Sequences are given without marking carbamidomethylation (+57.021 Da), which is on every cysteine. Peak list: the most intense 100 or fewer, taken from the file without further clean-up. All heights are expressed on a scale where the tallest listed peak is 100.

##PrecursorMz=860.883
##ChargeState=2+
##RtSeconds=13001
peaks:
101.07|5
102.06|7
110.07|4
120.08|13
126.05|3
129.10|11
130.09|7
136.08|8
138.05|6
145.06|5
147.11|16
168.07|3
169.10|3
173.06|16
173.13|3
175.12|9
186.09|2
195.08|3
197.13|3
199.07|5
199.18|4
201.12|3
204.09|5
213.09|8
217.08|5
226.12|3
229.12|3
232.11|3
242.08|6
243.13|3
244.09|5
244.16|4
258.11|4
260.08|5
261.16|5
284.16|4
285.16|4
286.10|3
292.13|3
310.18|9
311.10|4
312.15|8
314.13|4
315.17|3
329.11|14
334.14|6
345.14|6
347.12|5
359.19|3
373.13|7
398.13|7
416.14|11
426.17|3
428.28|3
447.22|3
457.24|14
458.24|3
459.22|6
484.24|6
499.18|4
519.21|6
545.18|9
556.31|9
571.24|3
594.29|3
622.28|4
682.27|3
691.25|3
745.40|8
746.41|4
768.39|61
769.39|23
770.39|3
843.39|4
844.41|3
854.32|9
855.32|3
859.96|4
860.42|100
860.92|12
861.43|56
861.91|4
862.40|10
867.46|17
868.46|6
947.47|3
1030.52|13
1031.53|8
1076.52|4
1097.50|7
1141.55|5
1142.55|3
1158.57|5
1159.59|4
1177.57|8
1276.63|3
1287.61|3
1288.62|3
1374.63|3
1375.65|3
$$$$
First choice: [+43.0058]-ESSSEQYVPDVFYK
Reliability: confident, 99%
Modified residues: carbamylation on the N-terminus
Molecular formula: C77H109N17O28
Calculated monoisotopic mass: 1719.7628 Da
Matched intensity: 50%
From protein: Nuclear protein localization protein 4 homolog (NPLOC4, Q8TAT6)
Observed mass: 1719.751 Da
Stretches of unproven order: P9-D10
Fragment assignments:
y6	768.39
y6 iso1	769.39
y7	867.46
y1	147.11
b1	173.06
y3	457.24
b3-H2O	329.11
y8	1030.52
Imm-F	120.08
y1-H2O	129.10
b4-H2O	416.14
b7	854.32
y2	310.18
y4	556.31
b5-H2O	545.18
internal-VPD	312.15
Imm-Y	136.08
internal-PD	213.09
y8 iso1	1031.53
Imm-E	102.06
y1-NH3	130.09
b2-H2O	242.08
y7 iso1	868.46
internal-SEQ	345.14
internal-PDVF	459.22
internal-SE-H2O	199.07
b2	260.08
a1	145.06
y9-NH3	1141.55
Imm-Q	101.07
b3	347.12
y9	1158.57
internal-SE	217.08
internal-PDVFY	622.28
y9 iso1	1159.59
internal-EQ	258.11
internal-QY	292.13
y9-NH3 iso1	1142.55
y3 iso1	458.24
y10	1287.61
y10 iso1	1288.62
b7 iso1	855.32
internal-VP	197.13
b6	691.25

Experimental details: Species: Homo sapiens. Sample details: material: cell line; strain: PEO4. The protein sample was treated with trypsin for digestion. The fragmentation method was HCD.